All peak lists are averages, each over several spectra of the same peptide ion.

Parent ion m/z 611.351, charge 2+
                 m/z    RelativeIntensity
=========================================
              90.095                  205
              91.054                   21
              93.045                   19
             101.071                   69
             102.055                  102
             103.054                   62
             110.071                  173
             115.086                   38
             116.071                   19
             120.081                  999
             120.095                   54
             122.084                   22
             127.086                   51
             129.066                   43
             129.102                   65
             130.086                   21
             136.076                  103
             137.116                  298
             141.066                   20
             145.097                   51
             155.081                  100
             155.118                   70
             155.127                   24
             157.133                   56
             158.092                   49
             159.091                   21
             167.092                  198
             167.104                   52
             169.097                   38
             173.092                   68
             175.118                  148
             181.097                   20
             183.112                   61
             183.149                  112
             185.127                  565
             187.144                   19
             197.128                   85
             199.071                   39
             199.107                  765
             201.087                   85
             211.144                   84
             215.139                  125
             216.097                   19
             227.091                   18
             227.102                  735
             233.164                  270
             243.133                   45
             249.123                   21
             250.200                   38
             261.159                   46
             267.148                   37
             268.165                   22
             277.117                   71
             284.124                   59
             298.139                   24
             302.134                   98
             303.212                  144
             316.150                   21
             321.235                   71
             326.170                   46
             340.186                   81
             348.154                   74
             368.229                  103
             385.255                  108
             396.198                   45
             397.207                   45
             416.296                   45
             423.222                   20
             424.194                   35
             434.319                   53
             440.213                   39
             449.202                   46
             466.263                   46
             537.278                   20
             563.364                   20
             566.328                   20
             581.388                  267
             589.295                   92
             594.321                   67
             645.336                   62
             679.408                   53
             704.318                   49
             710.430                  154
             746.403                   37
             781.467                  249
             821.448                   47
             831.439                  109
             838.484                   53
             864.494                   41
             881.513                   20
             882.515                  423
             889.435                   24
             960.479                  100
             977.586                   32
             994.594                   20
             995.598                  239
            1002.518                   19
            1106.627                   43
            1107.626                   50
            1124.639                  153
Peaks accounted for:
102.06 → imm E
120.08 → imm F
145.10 → int TA-CO
155.08 → int TA-H2O
173.09 → int TA
185.13 → y1
187.14 → int LT-CO
197.13 → int LT-H2O
199.11 → a2
201.09 → int AE
215.14 → int LT
227.10 → b2
233.16 → int FI-CO
243.13 → int EL
249.12 → int EF-CO
250.20 → int IK(+8)
261.16 → int FI
277.12 → int EF
284.12 → int TAE-H2O
302.13 → int TAE
321.24 → y2
340.19 → b3
348.15 → int AEF
423.22 → b4-H2O
434.32 → y3
449.20 → int TAEF
581.39 → y4
710.43 → y5
781.47 → y6
882.52 → y7
977.59 → y8-H2O
995.60 → y8
1106.63 → y9-H2O
1107.63 → y9-H2O iso1
1124.64 → y9
Proposed sequence: PELTAEFIK(+8)R(+10) (prob. 0.99)
Chemical formula: C43[13C]12H90N8[15N]6O16 | Backbone bonds with an ion: 9 of 9 | From protein: Trigger factor (tig, P0A850) | Location: 246-255 | Organism: Escherichia coli

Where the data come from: The specimen is from Escherichia coli. The experiment used HCD for fragmentation.